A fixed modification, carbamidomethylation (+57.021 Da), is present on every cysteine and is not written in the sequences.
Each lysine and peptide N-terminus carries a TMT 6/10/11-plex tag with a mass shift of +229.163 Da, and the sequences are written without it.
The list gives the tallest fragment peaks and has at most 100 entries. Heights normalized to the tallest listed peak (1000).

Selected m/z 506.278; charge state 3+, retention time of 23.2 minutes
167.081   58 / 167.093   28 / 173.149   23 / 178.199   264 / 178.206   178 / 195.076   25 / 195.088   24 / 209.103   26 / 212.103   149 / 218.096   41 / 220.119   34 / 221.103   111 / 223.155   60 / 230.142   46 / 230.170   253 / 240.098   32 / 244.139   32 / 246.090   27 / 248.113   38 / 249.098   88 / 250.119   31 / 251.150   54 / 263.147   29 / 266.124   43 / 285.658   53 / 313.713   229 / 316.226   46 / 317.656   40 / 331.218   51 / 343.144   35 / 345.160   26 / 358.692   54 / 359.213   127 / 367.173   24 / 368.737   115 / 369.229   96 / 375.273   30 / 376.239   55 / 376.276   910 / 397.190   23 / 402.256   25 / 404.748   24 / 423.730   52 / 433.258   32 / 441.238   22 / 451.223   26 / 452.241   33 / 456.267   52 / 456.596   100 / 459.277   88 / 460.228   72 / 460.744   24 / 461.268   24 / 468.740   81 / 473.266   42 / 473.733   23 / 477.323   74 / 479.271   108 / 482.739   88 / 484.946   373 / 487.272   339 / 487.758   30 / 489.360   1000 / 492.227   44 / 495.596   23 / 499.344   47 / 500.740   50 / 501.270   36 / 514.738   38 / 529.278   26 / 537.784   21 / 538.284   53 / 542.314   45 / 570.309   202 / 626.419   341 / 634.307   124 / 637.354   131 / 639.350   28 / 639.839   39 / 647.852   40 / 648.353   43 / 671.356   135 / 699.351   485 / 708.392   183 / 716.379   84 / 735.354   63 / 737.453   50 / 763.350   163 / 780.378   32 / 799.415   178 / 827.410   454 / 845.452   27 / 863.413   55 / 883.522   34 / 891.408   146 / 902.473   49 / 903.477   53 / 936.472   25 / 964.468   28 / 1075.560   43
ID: EQM(ox)EQHLK - confident, 99%
Modified residues: oxidation on M3
Chemical formula: C59[13C]8H111N15[15N]2O20S
Monoisotopic mass: 1515.8121 Da
Bond coverage: 7 of 7
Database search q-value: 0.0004
Protein match: Medium-chain acyl-CoA ligase ACSF2, mitochondrial (Acsf2, Q8VCW8)
Species: Mus musculus
Ion assignments:
| m/z | ion |
|---|---|
| 376.276 | y1 |
| 489.360 | y2 |
| 626.419 | y3 |
| 313.713 | y3++ |
| 883.522 | y5 |
| 359.213 | b1 |
| 487.272 | b2 |
| 634.307 | b3 |
| 763.350 | b4 |
| 891.408 | b5 |
| 514.738 | b6++ |
| 737.453 | y4-NH3 |
| 369.229 | y4-NH3++ |
| 433.258 | y5-H2O++ |
| 570.309 | b3-CH4SO |
| 699.351 | b4-CH4SO |
| 827.410 | b5-CH4SO |
| 964.468 | b6-CH4SO |
| 331.218 | a1 |
| 459.277 | a2 |
| 735.354 | a4 |
| 863.413 | a5 |
| 484.946 | parent-CH4SO+++ |
| 230.170 | whole tag |

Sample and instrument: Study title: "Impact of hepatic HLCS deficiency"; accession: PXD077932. The sample was prepared from Mus musculus. Sample details: run type: fraction series; material: liver; genotype: Hlcs floxed; time: 24 h fasted; tmt mix: eGFP-injected control and iCre-injected Hlcs liver knockout; fraction: 21. The proteins underwent trypsin digestion. Data were collected with HCD fragmentation on Orbitrap Fusion Lumos.